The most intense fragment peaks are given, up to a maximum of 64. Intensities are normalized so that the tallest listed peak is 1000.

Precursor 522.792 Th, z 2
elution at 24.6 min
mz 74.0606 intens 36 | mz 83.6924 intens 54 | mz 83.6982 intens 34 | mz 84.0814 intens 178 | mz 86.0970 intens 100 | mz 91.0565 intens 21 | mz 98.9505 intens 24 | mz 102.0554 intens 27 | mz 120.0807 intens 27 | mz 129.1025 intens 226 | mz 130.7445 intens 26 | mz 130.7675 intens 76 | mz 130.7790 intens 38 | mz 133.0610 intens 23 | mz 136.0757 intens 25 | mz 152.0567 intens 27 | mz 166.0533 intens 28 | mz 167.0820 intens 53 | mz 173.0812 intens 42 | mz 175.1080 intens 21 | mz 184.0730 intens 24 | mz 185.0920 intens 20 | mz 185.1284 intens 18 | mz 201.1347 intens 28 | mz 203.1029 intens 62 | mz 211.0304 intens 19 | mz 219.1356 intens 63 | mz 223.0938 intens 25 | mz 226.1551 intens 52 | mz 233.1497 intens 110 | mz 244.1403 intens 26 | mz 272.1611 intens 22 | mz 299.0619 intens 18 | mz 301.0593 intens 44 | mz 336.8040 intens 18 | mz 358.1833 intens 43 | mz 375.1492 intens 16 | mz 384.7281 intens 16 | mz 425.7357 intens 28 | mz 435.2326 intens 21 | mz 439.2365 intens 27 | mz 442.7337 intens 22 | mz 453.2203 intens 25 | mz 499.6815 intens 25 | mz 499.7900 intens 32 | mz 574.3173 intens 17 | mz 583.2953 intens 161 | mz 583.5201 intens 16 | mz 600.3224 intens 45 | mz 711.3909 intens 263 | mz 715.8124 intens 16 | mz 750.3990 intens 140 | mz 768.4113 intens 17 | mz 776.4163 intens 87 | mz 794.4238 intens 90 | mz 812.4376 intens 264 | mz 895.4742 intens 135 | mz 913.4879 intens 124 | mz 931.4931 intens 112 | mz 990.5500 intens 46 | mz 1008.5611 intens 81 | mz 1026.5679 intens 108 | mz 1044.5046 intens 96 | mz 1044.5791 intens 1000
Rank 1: SRNPQKTTL (99%)
Monoisotopic mass: 1043.5724 Da
Taxon: Homo sapiens
Observed mass: 1043.569 Da
Peak assignments:
mz 74.0606 intens 36 <Imm-T> | mz 83.6924 intens 54 <none> | mz 83.6982 intens 34 <none> | mz 84.0814 intens 178 <Imm-K-NH3> | mz 86.0970 intens 100 <Imm-L/I> | mz 91.0565 intens 21 <none> | mz 98.9505 intens 24 <none> | mz 102.0554 intens 27 <none> | mz 120.0807 intens 27 <none> | mz 129.1025 intens 226 <none> | mz 130.7445 intens 26 <none> | mz 130.7675 intens 76 <none> | mz 130.7790 intens 38 <none> | mz 133.0610 intens 23 <none> | mz 136.0757 intens 25 <none> | mz 152.0567 intens 27 <none> | mz 166.0533 intens 28 <none> | mz 167.0820 intens 53 <none> | mz 173.0812 intens 42 <none> | mz 175.1080 intens 21 <none> | mz 184.0730 intens 24 <none> | mz 185.0920 intens 20 <none> | mz 185.1284 intens 18 <none> | mz 201.1347 intens 28 <none> | mz 203.1029 intens 62 <none> | mz 211.0304 intens 19 <none> | mz 219.1356 intens 63 <none> | mz 223.0938 intens 25 <none> | mz 226.1551 intens 52 <none> | mz 233.1497 intens 110 <y(2)> | mz 244.1403 intens 26 <b(2)> | mz 272.1611 intens 22 <none> | mz 299.0619 intens 18 <none> | mz 301.0593 intens 44 <none> | mz 336.8040 intens 18 <none> | mz 358.1833 intens 43 <b(3)> | mz 375.1492 intens 16 <none> | mz 384.7281 intens 16 <none> | mz 425.7357 intens 28 <none> | mz 435.2326 intens 21 <none> | mz 439.2365 intens 27 <none> | mz 442.7337 intens 22 <none> | mz 453.2203 intens 25 <none> | mz 499.6815 intens 25 <none> | mz 499.7900 intens 32 <none> | mz 574.3173 intens 17 <none> | mz 583.2953 intens 161 <b(5)> | mz 583.5201 intens 16 <none> | mz 600.3224 intens 45 <none> | mz 711.3909 intens 263 <b(6)> | mz 715.8124 intens 16 <none> | mz 750.3990 intens 140 <none> | mz 768.4113 intens 17 <none> | mz 776.4163 intens 87 <none> | mz 794.4238 intens 90 <b(7)-H2O> | mz 812.4376 intens 264 <b(7)> | mz 895.4742 intens 135 <b(8)-H2O> | mz 913.4879 intens 124 <b(8)> | mz 931.4931 intens 112 <none> | mz 990.5500 intens 46 <none> | mz 1008.5611 intens 81 <none> | mz 1026.5679 intens 108 <none> | mz 1044.5046 intens 96 <none> | mz 1044.5791 intens 1000 <precursor>

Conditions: Sample from Homo sapiens. Measurement was carried out with no protease digestion. Acquisition was done on orbitrap.